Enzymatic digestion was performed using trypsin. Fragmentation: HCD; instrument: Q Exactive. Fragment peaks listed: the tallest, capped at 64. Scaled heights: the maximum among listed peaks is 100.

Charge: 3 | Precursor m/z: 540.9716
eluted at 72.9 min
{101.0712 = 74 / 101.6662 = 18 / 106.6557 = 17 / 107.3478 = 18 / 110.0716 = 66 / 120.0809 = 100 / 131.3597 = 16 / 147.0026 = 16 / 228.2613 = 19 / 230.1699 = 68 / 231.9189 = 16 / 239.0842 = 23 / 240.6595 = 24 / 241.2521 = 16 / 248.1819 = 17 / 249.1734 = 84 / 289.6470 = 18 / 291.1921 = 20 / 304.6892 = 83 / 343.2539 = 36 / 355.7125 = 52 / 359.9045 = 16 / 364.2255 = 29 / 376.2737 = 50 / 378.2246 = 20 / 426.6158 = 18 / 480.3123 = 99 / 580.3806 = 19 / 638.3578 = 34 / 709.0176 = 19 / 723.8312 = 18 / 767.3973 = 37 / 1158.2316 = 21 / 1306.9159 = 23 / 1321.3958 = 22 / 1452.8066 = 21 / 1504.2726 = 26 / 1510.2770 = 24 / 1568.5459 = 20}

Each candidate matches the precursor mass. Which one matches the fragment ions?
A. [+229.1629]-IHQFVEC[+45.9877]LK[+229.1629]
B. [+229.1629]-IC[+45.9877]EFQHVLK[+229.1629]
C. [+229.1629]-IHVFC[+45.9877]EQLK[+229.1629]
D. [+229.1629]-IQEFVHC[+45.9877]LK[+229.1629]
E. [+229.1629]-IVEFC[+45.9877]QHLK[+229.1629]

A, peptide [+229.1629]-IHQFVEC[+45.9877]LK[+229.1629]. A count of matched b and y ions gives 8 for A, 2 for B, 4 for C, 3 for D and 2 for E.

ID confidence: high
Fragment ions:
y1: 376.2737
y3: 638.3578
y4: 767.3973
b1: 343.2539
b2: 480.3123
b2 2+: 240.6595
b3 2+: 304.6892
b4 2+: 378.2246
a3: 580.3806
imm Q: 101.0712
imm H: 110.0716
imm F: 120.0809
intact tag: 230.1699